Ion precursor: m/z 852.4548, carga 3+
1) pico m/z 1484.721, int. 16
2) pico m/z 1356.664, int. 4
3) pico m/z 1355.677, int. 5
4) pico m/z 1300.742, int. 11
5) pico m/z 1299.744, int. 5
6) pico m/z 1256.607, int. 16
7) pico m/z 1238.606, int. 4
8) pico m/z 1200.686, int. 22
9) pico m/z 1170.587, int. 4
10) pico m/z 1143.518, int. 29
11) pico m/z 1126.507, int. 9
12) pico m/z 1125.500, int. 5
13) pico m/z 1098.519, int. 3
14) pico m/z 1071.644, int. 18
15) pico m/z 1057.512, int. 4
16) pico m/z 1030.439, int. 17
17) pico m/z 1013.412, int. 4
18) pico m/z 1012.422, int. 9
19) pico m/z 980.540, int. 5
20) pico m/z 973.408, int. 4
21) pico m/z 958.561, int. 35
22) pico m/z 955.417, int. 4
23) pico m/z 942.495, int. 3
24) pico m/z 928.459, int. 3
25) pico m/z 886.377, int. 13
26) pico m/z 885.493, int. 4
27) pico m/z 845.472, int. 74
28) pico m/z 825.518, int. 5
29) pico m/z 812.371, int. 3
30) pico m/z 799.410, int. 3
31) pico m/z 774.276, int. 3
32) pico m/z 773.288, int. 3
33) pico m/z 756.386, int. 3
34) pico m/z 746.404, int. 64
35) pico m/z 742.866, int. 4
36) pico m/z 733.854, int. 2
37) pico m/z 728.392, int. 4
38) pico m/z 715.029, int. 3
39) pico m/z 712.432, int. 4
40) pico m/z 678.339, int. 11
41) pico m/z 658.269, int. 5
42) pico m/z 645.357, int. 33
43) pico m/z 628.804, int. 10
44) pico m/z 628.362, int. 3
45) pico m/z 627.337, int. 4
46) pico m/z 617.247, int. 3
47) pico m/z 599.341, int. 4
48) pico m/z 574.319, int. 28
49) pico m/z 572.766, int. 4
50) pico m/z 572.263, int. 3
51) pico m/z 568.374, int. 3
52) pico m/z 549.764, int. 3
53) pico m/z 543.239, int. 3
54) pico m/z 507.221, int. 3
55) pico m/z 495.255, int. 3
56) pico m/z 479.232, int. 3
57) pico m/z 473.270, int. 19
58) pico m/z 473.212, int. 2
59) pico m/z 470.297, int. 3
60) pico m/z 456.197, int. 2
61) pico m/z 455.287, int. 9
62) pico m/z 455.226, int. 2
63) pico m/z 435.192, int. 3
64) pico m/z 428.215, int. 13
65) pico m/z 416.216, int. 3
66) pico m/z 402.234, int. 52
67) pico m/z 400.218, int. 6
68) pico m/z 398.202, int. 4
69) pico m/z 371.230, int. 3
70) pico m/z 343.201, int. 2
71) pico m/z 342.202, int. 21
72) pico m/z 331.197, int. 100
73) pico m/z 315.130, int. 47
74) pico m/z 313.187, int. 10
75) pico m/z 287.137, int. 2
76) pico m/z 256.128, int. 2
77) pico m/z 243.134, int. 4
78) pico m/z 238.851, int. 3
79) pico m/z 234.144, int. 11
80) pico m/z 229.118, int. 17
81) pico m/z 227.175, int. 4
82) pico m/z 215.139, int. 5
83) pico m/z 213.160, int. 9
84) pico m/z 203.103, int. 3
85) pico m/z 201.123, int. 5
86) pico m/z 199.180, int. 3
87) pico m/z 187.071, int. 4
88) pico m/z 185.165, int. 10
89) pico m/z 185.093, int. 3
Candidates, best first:
  ADQIDDDLSGILVEILVTATAAPSK: secure, 99%
Formula: C111H187N27O41
Theoretical neutral mass: 2554.3378 Da
Precursor mass error: +1.9 ppm
Matched intensity: 82%
Bonds covered: 22 of 24
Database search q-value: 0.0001
Protein's organism: Giardia intestinalis
Precursor neutral mass: 2554.343 Da
Ion assignments:
ion	m/z
int. PS	185.093
int. LV-28	185.165
b2	187.071
int. IL-28	199.180
int. LS	201.123
int. LV	213.160
int. EI-28	215.139
int. IL	227.175
int. ID	229.118
y2	234.144
int. EI	243.134
int. APS	256.128
a3	287.137
y3-18	313.187
b3	315.130
y3	331.197
int. LVE	342.202
int. LSGI	371.230
a4	400.218
y4	402.234
b4	428.215
int. ILVE	455.287
y5	473.270
b5	543.239
y6	574.319
y7-18	627.337
y7	645.357
b6	658.269
y8-18	728.392
y8	746.404
b7	773.288
y9	845.472
b8	886.377
y10	958.561
b9	973.408
b10-18	1012.422
b10-17	1013.412
b10	1030.439
y11	1071.644
b11-18	1125.500
b11	1143.518
y12	1200.686
b12	1256.607
y13	1299.744
b13	1355.677
b14	1484.721

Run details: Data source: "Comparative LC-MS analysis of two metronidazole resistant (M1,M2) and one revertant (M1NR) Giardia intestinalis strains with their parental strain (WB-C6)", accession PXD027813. Origin (species): Giardia lamblia ATCC 50803. Recorded for this sample: material: trophozoite cells; medium: TYI-S-33; strain: WB-C6; genotype: parental, metronidazole sensitive. Peptides were produced with trypsin as the protease. Which instrument and fragmentation? Q Exactive Plus and HCD.